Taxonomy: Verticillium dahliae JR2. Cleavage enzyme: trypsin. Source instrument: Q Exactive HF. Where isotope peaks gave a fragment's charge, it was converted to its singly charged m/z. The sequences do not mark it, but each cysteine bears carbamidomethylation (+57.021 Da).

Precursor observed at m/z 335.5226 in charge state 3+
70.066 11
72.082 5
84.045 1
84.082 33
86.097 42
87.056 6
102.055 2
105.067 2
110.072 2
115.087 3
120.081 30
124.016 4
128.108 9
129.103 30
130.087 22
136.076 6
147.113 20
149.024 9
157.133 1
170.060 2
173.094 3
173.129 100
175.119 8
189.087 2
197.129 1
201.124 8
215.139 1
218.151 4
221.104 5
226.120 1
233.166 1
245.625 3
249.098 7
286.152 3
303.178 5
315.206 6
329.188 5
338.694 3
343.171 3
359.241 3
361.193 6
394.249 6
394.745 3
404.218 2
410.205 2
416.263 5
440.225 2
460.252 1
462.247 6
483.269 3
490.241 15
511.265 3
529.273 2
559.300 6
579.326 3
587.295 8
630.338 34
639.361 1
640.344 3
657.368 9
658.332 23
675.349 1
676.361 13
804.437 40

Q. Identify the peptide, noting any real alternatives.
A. SIFGREPAK, probability 0.98

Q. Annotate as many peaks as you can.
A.
147.113	y1+
218.151	y2+
315.206	y3+
657.368	y6+
329.188	y6++
804.437	y7+
201.124	b2+
129.103	y1-H2O+
130.087	y1-NH3+
639.361	y6-H2O+
640.344	y6-NH3+
173.129	a2+
286.152	internal RE
343.171	internal GRE
440.225	internal GREP
490.241	internal FGRE
70.066	Imm-P
84.045	Imm-E-H2O
84.082	Imm-K-NH3
86.097	Imm-L/I
102.055	Imm-E
120.081	Imm-F